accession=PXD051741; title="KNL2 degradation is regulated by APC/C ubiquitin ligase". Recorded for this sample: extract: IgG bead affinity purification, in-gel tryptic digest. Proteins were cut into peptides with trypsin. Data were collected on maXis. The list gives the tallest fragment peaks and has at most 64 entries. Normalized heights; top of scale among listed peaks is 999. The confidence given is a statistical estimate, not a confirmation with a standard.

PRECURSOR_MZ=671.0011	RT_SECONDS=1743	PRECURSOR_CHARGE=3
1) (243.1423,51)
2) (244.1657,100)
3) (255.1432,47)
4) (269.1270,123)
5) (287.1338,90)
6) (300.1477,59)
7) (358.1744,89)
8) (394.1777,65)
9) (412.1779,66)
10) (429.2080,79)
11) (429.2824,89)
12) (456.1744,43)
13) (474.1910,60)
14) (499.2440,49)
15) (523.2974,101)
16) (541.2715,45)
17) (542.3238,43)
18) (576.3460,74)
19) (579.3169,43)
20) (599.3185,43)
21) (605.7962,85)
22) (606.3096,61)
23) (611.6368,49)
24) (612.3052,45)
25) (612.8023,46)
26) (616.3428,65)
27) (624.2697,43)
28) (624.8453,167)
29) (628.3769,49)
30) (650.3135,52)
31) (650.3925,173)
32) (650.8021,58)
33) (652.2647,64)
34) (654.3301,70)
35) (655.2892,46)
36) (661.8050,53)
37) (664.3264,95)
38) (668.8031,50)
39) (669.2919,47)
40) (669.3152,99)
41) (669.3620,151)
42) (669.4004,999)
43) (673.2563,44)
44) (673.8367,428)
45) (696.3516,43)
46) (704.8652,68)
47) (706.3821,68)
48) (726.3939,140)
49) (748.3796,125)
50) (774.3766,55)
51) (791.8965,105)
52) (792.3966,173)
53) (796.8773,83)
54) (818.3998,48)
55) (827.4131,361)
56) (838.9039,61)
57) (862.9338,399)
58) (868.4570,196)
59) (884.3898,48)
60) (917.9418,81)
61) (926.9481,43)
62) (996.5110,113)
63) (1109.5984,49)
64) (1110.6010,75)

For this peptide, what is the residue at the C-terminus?
Lysine, symbol K.

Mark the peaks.
244.1657 y2, 429.2824 y4, 576.3460 y5, 868.4570 y7, 996.5110 y8, 1109.5984 y9, 704.8652 y13++, 748.3796 y14++, 791.8965 y15++, 827.4131 y16++, 862.9338 y17++, 287.1338 b3, 358.1744 b4, 429.2080 b5, 696.3516 y13-NH3++, 269.1270 b3-H2O, 412.1779 b5-NH3, 884.3898 b11-H2O, 792.3966 y15++ 13C

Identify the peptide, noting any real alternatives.
GTQAASSGGNALQYEFGKPK
Probability: 0.99